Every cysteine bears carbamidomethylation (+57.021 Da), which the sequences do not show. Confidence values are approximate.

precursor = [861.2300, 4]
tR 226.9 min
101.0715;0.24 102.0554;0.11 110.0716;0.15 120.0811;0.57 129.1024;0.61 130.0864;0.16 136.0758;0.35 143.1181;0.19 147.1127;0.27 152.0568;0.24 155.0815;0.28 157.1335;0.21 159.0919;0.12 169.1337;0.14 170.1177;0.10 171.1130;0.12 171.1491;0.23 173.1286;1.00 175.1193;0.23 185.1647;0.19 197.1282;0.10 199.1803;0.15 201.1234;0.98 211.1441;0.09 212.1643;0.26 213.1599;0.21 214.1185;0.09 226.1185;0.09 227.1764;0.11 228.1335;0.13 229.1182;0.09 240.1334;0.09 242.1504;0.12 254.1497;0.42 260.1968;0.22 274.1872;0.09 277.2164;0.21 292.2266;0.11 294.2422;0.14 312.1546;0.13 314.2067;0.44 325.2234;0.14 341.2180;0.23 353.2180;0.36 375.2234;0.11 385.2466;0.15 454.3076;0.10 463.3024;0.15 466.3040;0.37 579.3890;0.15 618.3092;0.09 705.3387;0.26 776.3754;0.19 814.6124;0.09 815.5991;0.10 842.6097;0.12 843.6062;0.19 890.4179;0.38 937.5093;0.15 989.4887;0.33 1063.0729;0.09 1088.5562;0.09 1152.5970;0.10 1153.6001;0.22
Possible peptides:
#1 TVLAPGVVLIVQQGDLARLPVDVVVNASNEDLK | 90%
PTMs: none
Molecular formula: C153H261N41O48
Monoisotopic mass: 3440.9243 Da
Precursor error: -9.7 ppm
Matched intensity: 53%
Bond coverage: 12 of 32
Organism: Homo sapiens
Measured neutral mass: 3440.891 Da
Order taken from the database: T1-V2, P5-V23, N29-E30
Peak labels:
mz,ion
147.1127,y1
260.1968,y2
375.2234,y3
618.3092,y5
705.3387,y6
776.3754,y7
890.4179,y8
989.4887,y9
1088.5562,y10
201.1234,b2
314.2067,b3
385.2466,b4
129.1024,y1-H2O
130.0864,y1-NH3
173.1286,a2
226.1185,int(APG)
254.1497,int(PGV)
312.1546,int(PVD)
341.2180,int(IVQ)
353.2180,int(PGVV)
466.3040,int(PGVVL)
579.3890,int(PGVVLI)
101.0715,imm. Q
102.0554,imm. E

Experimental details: The sample was sourced from Homo sapiens. Sample conditions: material: peripheral blood mononuclear cells; treatment: inflammatory stimulation; extract: nuclear proteins; method: Q Exactive LC-MS/MS. Digest: trypsin. Frag. method: HCD.